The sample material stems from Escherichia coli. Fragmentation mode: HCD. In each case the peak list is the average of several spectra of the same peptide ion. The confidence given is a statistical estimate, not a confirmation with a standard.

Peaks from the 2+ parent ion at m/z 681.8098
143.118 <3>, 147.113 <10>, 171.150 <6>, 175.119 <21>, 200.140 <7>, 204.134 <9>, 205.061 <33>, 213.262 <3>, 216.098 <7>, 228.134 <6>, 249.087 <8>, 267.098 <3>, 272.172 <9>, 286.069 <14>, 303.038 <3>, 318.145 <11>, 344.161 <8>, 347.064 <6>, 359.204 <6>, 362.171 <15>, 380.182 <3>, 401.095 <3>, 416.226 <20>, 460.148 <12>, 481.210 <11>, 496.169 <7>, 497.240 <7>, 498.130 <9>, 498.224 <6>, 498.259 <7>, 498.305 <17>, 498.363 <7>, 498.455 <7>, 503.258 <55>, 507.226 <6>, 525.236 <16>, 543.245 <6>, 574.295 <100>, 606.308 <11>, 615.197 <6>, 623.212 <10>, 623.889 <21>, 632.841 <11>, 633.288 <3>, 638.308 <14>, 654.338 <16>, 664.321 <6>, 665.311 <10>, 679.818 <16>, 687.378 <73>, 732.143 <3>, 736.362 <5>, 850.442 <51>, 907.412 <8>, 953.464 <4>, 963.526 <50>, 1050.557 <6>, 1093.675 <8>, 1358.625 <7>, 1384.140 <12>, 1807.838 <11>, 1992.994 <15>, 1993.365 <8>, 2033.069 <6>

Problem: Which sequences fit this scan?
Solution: {"MT(ph)SLYLASGSPR": "probable, 95%"}

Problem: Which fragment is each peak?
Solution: [(175.119, "y1 +R"), (272.172, "y2 +P"), (359.204, "y3 +S"), (416.226, "y4 +G"), (503.258, "y5 +S"), (574.295, "y6 +A"), (687.378, "y7 +L"), (850.442, "y8 +Y"), (963.526, "y9 +L"), (1050.557, "y10 +S"), (216.098, "int(ASG)")]

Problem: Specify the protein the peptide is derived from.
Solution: dTTP/UTP pyrophosphatase (yhdE, P25536), residues 1 to 12.